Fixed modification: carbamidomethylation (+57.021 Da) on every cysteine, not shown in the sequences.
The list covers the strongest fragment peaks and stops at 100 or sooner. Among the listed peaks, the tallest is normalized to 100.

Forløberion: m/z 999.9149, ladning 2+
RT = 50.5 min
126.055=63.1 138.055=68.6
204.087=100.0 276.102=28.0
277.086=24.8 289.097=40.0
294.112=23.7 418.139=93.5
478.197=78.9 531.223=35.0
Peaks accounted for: 294.112 (y2 +QM[+15.9949]); 478.197 (y4 +PS); 289.097 (b2 +CQ); 418.139 (b3 +E); 531.223 (b4 +I); 276.102 (y2-H2O); 277.086 (y2-NH3)
Putative IDs:
#1 CQEILSVDCSTNNPSQM[+15.9949] [90%]
Modifications: oxidation on M17 | Formula: C77H127N23O33S3 | Calculated mass: 1997.8129 Da | Mass error: +1.2 ppm | Cleavages seen: 5 of 16 | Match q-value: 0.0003 | Protein: Clusterin (CLU, Q29482) | Protein positions: 305-321 | Protein's organism: Equus caballus | Precursor neutral mass: 1997.815 Da | Order not fixed by the main ion series: C1-Q2, L5-N13, P14-S15, Q16-M17

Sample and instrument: Sample organism: Equus caballus. Sample conditions: material: synovial fluid; extract: ProteoMiner depleted. Proteolytic enzyme: trypsin. The peptides were measured on Q Exactive.